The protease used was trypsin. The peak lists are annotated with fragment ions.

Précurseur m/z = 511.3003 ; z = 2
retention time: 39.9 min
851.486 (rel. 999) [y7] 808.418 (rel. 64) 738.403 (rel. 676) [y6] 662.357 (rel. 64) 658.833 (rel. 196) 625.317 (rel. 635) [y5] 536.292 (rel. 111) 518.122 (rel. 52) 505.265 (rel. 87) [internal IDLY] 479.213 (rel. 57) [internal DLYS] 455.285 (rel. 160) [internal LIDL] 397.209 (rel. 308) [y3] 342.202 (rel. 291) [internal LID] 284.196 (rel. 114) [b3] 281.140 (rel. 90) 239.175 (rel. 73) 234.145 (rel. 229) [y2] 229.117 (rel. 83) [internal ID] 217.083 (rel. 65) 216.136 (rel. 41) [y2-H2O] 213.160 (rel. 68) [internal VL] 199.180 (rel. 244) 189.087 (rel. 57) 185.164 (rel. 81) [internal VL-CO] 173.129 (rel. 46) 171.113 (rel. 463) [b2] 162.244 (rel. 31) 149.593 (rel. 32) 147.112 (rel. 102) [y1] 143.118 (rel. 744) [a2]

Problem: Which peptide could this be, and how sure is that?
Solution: AVLIDLYSK 99%